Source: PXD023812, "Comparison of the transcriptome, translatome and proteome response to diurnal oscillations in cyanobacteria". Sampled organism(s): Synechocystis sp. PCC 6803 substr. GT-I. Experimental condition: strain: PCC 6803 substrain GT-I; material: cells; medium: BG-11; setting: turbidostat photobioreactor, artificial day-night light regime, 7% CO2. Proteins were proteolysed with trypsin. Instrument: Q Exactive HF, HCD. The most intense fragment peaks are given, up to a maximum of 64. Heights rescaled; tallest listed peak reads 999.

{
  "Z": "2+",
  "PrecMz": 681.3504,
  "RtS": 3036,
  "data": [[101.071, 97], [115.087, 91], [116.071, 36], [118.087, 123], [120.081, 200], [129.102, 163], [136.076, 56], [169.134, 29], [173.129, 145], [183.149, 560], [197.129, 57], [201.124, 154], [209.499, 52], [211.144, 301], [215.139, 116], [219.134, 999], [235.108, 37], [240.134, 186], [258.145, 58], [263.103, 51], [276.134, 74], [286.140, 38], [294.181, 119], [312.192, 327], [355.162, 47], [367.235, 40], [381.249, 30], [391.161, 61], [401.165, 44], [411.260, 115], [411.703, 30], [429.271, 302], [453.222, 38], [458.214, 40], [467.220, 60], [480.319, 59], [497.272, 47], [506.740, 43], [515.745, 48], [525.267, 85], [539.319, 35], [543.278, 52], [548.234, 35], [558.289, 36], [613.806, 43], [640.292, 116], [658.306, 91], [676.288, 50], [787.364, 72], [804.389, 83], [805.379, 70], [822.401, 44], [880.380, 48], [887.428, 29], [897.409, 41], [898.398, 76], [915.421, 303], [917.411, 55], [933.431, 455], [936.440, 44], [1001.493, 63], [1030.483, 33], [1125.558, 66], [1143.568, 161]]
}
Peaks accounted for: 101.071 imm Q, 118.087 y1, 120.081 imm F, 183.149 internal-PI-CO, 197.129 internal-IT-H2O, 201.124 y2-H2O, 211.144 internal-PI, 215.139 internal-IT, 219.134 y2, 235.108 internal-DF-CO, 240.134 b2-H2O, 258.145 b2, 263.103 internal-DF, 276.134 internal-FQ, 286.140 internal-DGI, 294.181 internal-PIT-H2O, 312.192 internal-PIT, 355.162 b3-H2O, 391.161 internal-DFQ, 401.165 internal-DGID, 411.260 y4-H2O, 429.271 y4, 458.214 b8-H2O++, 467.220 b8++, 506.740 b9-H2O++, 515.745 b9++, 525.267 b5-H2O, 539.319 y5-H2O, 543.278 b5, 613.806 b11-H2O++, 640.292 b6-H2O, 658.306 b6, 787.364 b7-H2O, 805.379 b7, 915.421 b8-H2O, 933.431 b8, 1030.483 b9, 1125.558 b10-H2O, 1143.568 b10
Leading candidate: EKDGIDFQPITV
Confidence in the match: secure
Also possible: none in contention
Modified residues: none; Explained intensity: 80%; Bonds covered: 8 of 11; Source protein: Photosystem II extrinsic protein O (psbO, P10549); Location: 126-137; Taxon: Synechocystis sp.; Observed mass: 1360.686 Da; Specificity: one end was not made by the enzyme; Stretches of unproven order: E1-K2, D3-I5